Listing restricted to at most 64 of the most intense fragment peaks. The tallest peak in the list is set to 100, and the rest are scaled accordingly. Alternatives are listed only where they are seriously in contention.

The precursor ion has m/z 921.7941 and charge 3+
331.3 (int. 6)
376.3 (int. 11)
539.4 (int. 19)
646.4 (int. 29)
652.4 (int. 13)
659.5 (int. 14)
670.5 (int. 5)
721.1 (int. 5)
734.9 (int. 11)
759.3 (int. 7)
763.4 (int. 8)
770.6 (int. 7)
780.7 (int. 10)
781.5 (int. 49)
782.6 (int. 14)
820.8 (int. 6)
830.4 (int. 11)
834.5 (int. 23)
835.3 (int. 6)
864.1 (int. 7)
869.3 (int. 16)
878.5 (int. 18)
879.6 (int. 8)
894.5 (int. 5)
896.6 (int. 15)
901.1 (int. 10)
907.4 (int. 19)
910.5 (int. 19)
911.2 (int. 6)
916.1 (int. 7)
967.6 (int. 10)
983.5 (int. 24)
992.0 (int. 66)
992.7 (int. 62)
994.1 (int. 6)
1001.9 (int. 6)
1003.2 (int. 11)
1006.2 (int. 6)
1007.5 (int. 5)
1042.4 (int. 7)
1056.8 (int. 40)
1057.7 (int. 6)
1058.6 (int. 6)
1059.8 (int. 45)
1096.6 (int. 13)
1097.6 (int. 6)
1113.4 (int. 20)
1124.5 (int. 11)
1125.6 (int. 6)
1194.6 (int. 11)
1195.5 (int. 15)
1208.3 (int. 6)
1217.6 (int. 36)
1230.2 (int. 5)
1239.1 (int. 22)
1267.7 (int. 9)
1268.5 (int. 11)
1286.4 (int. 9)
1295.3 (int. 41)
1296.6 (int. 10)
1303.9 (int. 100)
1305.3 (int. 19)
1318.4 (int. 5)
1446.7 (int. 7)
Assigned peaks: 376.3 (y(1) +K(tmt)) | 539.4 (y(2) +Y) | 652.4 (y(3) +I) | 781.5 (y(4) +E) | 896.6 (y(5) +D) | 1096.6 (y(7) +SI) | 1446.7 (y(10) +E(na)AQ) | 910.5 (y(13)++ +NMQ) | 967.6 (y(14)++ +N) | 1003.2 (y(15)++ +A) | 1059.8 (y(16)++ +L) | 1124.5 (y(17)++ +E) | 1217.6 (y(18)++ +W) | 331.3 (b(1) +(tmt)-T) | 646.4 (b(3) +WE) | 759.3 (b(4) +L) | 830.4 (b(5) +A) | 1058.6 (b(7) +NN) | 659.5 (b(9)++ +MQ) | 734.9 (b(10)++ +E(na)) | 770.6 (b(11)++ +A) | 834.5 (b(12)++ +Q) | 992.0 (b(15)++ +SID) | 1056.8 (b(16)++ +E) | 1113.4 (b(17)++ +I) | 1194.6 (b(18)++ +Y) | 763.4 (y(4)-H2O) | 994.1 (y(15)-H2O++) | 916.1 (prec-H2O+++) | 782.6 (y(4) isotope) | 1097.6 (y(7) isotope)
Plausible peptides:
* (tmt)-TWELANNMQEAQSIDEIYK(tmt), carrying a sodium ion in place of a proton (+21.982 Da) at an undetermined site - 90%
Protein: COP9 signalosome complex subunit 5 (COPS5, Q92905); Species: Homo sapiens; Precursor neutral mass: 2762.360 Da

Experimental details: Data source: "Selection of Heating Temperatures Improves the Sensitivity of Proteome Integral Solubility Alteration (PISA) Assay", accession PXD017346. Biological source: Homo sapiens. The sample: material: cell line lysate. The protein sample was treated with trypsin for digestion. Mass spectrometer: Orbitrap Fusion. Fragmentation method: CID. Fragment masses are of low resolution, good to about 0.5 m/z.